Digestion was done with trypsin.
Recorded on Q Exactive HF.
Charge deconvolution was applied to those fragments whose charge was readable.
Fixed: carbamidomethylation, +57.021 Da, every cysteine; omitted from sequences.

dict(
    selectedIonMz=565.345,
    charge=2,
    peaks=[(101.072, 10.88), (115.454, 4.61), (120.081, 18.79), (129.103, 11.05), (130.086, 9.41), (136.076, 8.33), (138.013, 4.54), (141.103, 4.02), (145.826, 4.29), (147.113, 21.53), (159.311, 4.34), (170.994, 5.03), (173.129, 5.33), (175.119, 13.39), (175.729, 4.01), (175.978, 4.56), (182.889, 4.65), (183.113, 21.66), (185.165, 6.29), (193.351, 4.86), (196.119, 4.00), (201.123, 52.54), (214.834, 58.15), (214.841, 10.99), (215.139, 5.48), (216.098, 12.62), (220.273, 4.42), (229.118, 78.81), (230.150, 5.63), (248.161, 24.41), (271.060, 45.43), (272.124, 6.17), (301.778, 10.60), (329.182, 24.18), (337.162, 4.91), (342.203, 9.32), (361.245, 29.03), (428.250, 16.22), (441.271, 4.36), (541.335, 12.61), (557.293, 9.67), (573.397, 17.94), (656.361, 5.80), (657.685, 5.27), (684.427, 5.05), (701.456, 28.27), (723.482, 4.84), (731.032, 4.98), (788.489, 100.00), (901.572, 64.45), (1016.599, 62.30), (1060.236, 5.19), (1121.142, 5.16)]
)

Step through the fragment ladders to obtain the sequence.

Precursor m/z 565.345, charge 2+, neutral mass 1128.675 Da.

y series, reading in from the C-terminus, initial value water plus a proton (19.018):
y1 147.113: +128.095 = K
y2 248.161: +101.048 = T
y3 361.245: +113.084 = L/I
y5 573.397: +212.152 = perhaps L/I + V (order unknown)
y6 701.456: +128.059 = Q
y7 788.489: +87.033 = S
y8 901.572: +113.083 = L/I
y9 1016.599: +115.027 = D
Beyond the last y ion, up to the whole peptide (MH+): 113.08 = L/I

The b-ion series, read from the N-terminus, with a start of 1.007 (one proton):
b2 229.118: +228.111 = perhaps D + L/I, or E + V, or M + P (order unknown)
b3 342.203: +113.085 = L/I
b5 557.293: +215.090 = perhaps N + T, or Q + S (order unknown)

Together the steps give LDLSQ[212.152 Da]LTK, with each open stretch written as its mass. Any L could be I.

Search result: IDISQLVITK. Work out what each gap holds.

Gap 212.152 -> LV (212.152)
The whole peptide comes to 1128.675 Da, against 1128.675 measured.

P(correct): 99%
Identified fragments: 101.072 = Imm-Q | 129.103 = y1-H2O | 130.086 = y1-NH3 | 147.113 = y1 | 201.123 = a2 | 215.139 = internal IT | 216.098 = internal SQ | 229.118 = b2 | 230.150 = y2-H2O | 248.161 = y2 | 329.182 = internal ISQ | 342.203 = b3 | 361.245 = y3 | 428.250 = internal SQLV | 557.293 = b5 | 573.397 = y5 | 684.427 = y6-NH3 | 701.456 = y6 | 788.489 = y7 | 901.572 = y8 | 1016.599 = y9